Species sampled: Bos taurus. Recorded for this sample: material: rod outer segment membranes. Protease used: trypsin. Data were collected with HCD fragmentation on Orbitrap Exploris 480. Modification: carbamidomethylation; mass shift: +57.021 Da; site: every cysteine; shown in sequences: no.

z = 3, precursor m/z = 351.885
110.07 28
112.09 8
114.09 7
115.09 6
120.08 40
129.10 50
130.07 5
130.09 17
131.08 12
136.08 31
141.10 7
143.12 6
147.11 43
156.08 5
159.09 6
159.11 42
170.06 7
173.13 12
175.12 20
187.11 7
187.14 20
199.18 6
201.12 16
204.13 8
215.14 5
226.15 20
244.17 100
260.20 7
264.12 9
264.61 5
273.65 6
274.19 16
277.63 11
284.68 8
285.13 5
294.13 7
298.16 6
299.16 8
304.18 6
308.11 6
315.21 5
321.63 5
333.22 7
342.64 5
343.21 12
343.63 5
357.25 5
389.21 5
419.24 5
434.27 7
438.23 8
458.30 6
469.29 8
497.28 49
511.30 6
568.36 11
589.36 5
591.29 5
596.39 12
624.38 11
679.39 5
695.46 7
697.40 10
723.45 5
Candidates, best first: {"SVRPGVTIPK": "99%"}
Mods: none | Molecular formula: C47H84N14O13 | Monoisotopic mass: 1052.6342 Da | Cleavages seen: 7 of 9 | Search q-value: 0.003 | Source protein: Ankyrin repeat domain 33B (ANKRD33B, E1BQ20) | Protein positions: 411-420 | Cleavage: one end was not made by the enzyme
Identified fragments: {"244.17": "y2", "129.10": "y1-H2O", "497.28": "b5", "147.11": "y1", "159.11": "a2", "226.15": "y2-H2O", "130.09": "y1-NH3", "343.21": "b3", "697.40": "b7", "469.29": "a5", "112.09": "imm(R-NH3)", "187.11": "b2", "434.27": "y8++", "458.30": "y4", "679.39": "b7-H2O", "357.25": "y3"}